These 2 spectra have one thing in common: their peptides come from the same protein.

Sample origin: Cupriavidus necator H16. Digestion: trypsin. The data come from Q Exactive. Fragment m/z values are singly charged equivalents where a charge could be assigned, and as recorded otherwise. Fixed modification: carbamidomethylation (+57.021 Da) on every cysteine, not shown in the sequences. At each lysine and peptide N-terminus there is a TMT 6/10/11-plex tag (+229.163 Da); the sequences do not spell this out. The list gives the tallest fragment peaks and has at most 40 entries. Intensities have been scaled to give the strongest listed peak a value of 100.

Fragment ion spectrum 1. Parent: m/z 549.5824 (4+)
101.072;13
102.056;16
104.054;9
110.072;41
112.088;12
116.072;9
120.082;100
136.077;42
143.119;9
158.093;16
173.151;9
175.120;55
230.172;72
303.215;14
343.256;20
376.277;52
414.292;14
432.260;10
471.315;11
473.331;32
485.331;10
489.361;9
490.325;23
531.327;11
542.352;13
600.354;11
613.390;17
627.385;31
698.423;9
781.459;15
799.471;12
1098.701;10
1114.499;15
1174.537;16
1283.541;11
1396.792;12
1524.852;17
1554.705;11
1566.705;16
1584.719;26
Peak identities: 376.277 is y1 | 473.331 is y2 | 343.256 is b1 | 471.315 is b2 | 600.354 is b3 | 1396.792 is b7 | 1524.852 is b8 | 101.072 is Q immonium | 102.056 is E immonium | 120.082 is F immonium | 136.077 is Y immonium | 230.172 is cleaved tag
Matches:
* LQEFYKEQVVPK | 0.99

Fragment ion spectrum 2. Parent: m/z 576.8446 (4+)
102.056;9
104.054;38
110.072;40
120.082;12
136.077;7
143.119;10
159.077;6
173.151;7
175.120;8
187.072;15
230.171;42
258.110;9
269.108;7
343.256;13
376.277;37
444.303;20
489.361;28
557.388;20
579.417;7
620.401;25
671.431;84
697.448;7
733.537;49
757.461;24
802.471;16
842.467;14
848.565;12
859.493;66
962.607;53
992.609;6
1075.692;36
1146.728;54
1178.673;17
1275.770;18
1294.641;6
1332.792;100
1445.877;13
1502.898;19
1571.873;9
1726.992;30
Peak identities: 376.277 is y1 | 733.537 is y2 | 848.565 is y3 | 962.607 is y4 | 1075.692 is y5 | 1146.728 is y6 | 1275.770 is y7 | 1332.792 is y8 | 1445.877 is y9 | 1502.898 is y10 | 343.256 is b1 | 444.303 is b2 | 557.388 is b3 | 671.431 is b4 | 802.471 is b5 | 859.493 is b6 | 842.467 is b6-NH3 | 159.077 is GE-CO internal | 187.072 is GE internal | 258.110 is GEA internal | 102.056 is E immonium | 104.054 is M immonium | 230.171 is cleaved tag
Matches:
* ITLNMGLGEAINDKK | 0.99

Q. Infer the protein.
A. Large ribosomal subunit protein uL5 (rplE, Q0K631).

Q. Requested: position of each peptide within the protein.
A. LQEFYKEQVVPK (5-16), ITLNMGLGEAINDKK (35-49).

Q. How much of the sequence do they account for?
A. A total of 27 of 180 residues (15%).